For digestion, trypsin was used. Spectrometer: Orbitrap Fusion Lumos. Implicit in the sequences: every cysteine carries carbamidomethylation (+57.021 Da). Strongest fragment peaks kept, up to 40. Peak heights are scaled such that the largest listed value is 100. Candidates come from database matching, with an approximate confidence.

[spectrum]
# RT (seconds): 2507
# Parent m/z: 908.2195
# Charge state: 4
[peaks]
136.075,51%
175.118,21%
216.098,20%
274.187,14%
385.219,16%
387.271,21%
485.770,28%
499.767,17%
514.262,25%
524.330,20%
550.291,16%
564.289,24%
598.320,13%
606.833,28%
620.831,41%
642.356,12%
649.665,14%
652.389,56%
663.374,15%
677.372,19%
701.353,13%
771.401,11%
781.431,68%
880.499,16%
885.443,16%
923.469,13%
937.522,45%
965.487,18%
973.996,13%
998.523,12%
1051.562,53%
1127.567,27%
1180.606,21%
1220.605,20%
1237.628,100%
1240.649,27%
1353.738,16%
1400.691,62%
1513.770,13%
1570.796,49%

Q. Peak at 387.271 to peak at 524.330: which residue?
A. The gap is 137.059, which matches histidine (H), residue mass 137.059.

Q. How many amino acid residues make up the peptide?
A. Residue count: 32.

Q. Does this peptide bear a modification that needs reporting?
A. Nope.

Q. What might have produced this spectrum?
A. RVEEKENIEILYNTNTLGLYGENGVEGAHLVR - 0.99

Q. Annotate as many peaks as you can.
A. 175.118 -> y1; 274.187 -> y2; 387.271 -> y3; 524.330 -> y4; 652.389 -> y6; 781.431 -> y7; 880.499 -> y8; 937.522 -> y9; 1051.562 -> y10; 1180.606 -> y11; 1237.628 -> y12; 1400.691 -> y13; 1513.770 -> y14; 1570.796 -> y15; 385.219 -> b3; 514.262 -> b4; 642.356 -> b5; 771.401 -> b6; 885.443 -> b7; 998.523 -> b8; 499.767 -> b8++; 1127.567 -> b9; 564.289 -> b9++; 1240.649 -> b10; 620.831 -> b10++; 1353.738 -> b11; 677.372 -> b11++; 923.469 -> b15++; 973.996 -> b16++; 649.665 -> b16+++; 1220.605 -> y12-NH3; 965.487 -> b16-NH3++; 216.098 -> NT internal; 136.075 -> imm(Y)

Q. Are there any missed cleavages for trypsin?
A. The enzyme failed to cut after R1 and K5, giving a count of 2.

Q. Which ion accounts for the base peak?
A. m/z 1237.628, ion y12, the last 12 residues (GENGVEGAHLVR), charge 1+.